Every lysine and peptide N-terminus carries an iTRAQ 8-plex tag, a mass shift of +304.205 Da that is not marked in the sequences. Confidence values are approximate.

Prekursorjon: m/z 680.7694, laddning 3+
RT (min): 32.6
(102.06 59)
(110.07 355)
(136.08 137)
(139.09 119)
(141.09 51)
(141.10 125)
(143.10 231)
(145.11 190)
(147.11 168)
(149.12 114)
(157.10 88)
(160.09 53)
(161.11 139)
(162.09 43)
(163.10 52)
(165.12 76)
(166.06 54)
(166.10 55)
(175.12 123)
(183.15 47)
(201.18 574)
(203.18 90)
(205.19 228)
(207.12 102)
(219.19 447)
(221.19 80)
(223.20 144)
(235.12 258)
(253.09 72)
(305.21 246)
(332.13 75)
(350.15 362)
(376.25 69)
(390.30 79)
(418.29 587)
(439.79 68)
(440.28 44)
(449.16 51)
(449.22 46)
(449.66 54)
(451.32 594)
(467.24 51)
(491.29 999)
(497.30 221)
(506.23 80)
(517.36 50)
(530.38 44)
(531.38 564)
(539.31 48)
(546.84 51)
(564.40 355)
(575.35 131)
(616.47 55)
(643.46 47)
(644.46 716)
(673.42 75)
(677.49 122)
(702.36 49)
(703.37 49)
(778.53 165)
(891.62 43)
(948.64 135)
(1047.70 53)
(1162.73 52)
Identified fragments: immonium H at 110.07, internal VG at 157.10, internal PH-CO at 207.12, internal PH at 235.12, internal HD at 253.09, whole tag at 305.21, internal PHD at 350.15, a1+ at 390.30, b1+ at 418.29, b5++ at 439.79, internal PHDV at 449.22, y1+ at 451.32, b6++ at 497.30, internal PHDVG at 506.23, b2+ at 531.38, b7++ at 546.84, y2+ at 564.40, b8++ at 575.35, a3+ at 616.47, b3+ at 644.46, b10-H2O++ at 673.42, y3+ at 677.49, y4+ at 778.53, y5+ at 891.62, y6+ at 948.64, y7+ at 1047.70, y8+ at 1162.73
Call: IIIPHDVGLTILK
Probability: 99%
Runners-up: none
Matched intensity: 53%; Bonds covered: 11 of 12; Measured neutral mass: 2039.286 Da

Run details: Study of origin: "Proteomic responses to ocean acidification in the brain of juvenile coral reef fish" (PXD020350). The sample originates from Acanthochromis polyacanthus. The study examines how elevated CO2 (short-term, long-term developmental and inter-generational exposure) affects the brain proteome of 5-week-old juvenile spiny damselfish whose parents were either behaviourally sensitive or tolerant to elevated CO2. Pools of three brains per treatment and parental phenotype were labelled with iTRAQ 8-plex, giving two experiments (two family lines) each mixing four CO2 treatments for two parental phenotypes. Enzyme: trypsin. Instrument of acquisition: Q Exactive HF.